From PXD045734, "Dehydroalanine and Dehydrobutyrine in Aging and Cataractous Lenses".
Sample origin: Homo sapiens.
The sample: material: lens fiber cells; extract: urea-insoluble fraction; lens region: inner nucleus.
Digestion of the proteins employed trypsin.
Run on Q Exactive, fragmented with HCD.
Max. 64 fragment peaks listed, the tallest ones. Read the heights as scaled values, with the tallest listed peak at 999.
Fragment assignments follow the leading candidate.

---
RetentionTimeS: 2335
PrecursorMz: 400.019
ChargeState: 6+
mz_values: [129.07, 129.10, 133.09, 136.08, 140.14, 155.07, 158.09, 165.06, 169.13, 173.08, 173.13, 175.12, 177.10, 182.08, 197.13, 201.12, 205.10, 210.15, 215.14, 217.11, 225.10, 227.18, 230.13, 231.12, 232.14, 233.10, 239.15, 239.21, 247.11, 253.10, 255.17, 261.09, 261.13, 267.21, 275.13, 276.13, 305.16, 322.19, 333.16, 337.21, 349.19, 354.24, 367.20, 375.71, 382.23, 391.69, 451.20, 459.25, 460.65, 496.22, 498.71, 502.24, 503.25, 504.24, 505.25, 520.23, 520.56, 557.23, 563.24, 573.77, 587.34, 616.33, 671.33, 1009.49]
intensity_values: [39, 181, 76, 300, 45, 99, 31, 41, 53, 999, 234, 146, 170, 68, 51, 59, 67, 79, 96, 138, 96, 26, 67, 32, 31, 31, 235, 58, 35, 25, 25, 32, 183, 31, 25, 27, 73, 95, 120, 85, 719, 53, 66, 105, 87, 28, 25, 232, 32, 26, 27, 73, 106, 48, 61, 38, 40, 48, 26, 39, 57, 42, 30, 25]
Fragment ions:
136.08	Y immonium
158.09	y1-17
175.12	y1
177.10	a2
205.10	b2
230.13	y3(2+)
305.16	a3
322.19	y2
333.16	b3
375.71	y5(2+)
459.25	y3
496.22	b4
505.25	y8(2+)
520.23	y12(3+)
520.56	y12(3+) M+1
563.24	y13(3+)
573.77	y9(2+)
587.34	y4
1009.49	y8
Possible peptides: {"GFQYVLEC[Carbamidomethyl]DHHSGDYKHFR": "secure, 99%"}
Mods: carbamidomethylation on C8
Formula: C107H147N31O31S
Matched intensity: 27%
From protein: Beta-crystallin A4 (CRYBA4, P53673)
Neutral mass: 2394.070 Da